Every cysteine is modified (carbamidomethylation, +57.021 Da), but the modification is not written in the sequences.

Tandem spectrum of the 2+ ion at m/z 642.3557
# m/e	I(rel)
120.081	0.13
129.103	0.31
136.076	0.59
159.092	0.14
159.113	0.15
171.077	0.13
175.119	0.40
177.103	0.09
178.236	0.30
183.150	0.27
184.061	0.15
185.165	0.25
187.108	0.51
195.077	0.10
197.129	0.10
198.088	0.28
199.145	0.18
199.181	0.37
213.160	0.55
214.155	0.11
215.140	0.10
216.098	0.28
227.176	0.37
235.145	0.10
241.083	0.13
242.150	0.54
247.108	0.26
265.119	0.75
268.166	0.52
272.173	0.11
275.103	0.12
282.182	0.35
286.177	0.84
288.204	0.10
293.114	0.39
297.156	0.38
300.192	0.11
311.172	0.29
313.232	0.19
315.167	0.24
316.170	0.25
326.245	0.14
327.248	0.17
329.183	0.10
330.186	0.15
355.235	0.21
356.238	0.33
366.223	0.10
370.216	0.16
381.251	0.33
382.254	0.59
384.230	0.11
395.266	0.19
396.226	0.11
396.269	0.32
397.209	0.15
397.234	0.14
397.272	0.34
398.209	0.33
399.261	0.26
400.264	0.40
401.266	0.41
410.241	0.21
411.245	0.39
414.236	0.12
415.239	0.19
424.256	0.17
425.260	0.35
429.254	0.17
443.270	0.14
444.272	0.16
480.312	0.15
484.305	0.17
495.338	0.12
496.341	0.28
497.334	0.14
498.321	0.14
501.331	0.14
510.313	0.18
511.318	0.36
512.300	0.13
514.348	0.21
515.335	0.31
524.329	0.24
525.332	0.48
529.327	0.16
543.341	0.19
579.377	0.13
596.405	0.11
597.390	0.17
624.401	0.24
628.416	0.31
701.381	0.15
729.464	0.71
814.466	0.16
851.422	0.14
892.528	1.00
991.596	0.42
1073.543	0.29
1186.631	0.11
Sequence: EYVYTIQVLR, confident
Calculated monoisotopic mass: 1282.6921 Da
Mass error: +3.7 ppm
Intensity explained: 20%
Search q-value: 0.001
From protein: Fibronectin (FN1, P02751)
Protein positions: 1148-1157
Cleavage: one end was not made by the enzyme
Order taken from the database: E1-Y2, Q7-V8
Identified fragments:
| m/z | ion |
|---|---|
| 136.076 | Imm-Y |
| 175.119 | y1 |
| 265.119 | a2 |
| 275.103 | b2-H2O |
| 288.204 | y2 |
| 293.114 | b2 |
| 515.335 | y4 |
| 628.416 | y5 |
| 729.464 | y6 |
| 892.528 | y7 |
| 991.596 | y8 |

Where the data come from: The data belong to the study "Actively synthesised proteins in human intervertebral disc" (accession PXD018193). The sample was taken from Homo sapiens. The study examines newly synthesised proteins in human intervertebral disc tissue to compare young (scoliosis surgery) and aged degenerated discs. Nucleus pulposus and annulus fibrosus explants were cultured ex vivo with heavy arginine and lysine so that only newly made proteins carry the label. Recorded for this sample: material: nucleus pulposus; treatment: ex vivo explant culture with heavy arginine and lysine in hypoxia (1% oxygen); time: 7 days; medium: arginine- and lysine-free alpha-MEM with 10% dialysed FBS, Arg6 and Lys4. Proteins were proteolysed with trypsin. Spectra from Orbitrap Fusion Lumos, fragmentation method HCD.